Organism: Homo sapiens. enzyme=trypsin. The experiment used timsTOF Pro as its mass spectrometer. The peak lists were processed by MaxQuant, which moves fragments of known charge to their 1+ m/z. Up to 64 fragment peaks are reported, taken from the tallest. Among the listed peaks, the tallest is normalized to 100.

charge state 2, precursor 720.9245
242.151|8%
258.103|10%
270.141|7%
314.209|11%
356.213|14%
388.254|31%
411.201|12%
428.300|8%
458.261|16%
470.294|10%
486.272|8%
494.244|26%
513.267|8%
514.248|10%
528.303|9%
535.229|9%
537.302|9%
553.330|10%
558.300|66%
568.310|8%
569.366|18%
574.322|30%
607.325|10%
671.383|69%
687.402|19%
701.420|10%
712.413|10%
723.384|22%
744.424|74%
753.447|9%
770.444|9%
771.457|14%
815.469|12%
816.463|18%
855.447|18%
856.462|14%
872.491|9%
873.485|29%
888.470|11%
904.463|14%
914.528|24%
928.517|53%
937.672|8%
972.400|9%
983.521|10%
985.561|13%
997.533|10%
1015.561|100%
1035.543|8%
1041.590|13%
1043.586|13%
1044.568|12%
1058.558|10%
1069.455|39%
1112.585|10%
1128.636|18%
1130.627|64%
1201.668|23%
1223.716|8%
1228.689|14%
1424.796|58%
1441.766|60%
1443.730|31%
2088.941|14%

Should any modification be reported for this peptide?
No.

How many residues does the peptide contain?
Peptide length = 15 residues.

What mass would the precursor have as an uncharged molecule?
Take the m/z, subtract 1.00728, multiply what remains by 2, and you get 1439.834 Da.

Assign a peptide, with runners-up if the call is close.
VLVSGLQGLGAEVAK 0.98

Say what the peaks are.
744.424 -> y8; 671.383 -> y14²⁺; 574.322 -> y6; 687.402 -> y7; 855.447 -> y9-NH3; 569.366 -> b6; 1228.689 -> y13; 985.561 -> y10; 1112.585 -> y12-NH3; 712.413 -> p-NH3²⁺; 872.491 -> y9; 242.151 -> LGA internal; 1223.716 -> b13

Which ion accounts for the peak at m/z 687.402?
At m/z 687.402 the ion is y7, which denotes the last 7 residues (LGAEVAK), charge 1+.